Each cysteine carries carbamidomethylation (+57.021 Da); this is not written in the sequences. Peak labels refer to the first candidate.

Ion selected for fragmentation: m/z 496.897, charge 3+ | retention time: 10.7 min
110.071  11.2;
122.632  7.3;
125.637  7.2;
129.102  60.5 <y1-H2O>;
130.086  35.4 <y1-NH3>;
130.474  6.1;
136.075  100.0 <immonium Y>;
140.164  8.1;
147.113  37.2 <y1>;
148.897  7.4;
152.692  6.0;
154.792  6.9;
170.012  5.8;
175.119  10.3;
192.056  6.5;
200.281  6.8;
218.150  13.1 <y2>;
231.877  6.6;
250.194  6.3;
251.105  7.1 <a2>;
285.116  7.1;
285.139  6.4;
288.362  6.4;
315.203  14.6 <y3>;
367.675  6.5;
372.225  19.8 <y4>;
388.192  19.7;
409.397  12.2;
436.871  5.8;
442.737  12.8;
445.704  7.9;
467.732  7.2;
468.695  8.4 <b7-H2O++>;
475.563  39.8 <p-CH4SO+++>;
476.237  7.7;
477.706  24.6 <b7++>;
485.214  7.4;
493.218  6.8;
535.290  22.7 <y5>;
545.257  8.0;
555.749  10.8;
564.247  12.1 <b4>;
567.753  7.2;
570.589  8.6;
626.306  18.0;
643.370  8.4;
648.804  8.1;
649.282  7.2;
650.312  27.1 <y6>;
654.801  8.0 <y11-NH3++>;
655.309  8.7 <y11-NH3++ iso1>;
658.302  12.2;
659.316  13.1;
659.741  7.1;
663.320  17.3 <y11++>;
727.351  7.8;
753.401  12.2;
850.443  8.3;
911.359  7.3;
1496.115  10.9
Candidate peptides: {"YDREM[Oxidation]KDYGPAK": "secure"}
Modifications: oxidation on M5; Formula: C64H97N17O22S; Theoretical neutral mass: 1487.6715 Da; Matched intensity: 55%; Protein's organism: Homo sapiens; Neutral mass: 1487.669 Da; Stretches of unproven order: D2-E4, M5-K6

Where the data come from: This sample is of Homo sapiens origin. Proteolysis: trypsin. MS2 fragmentation method: HCD.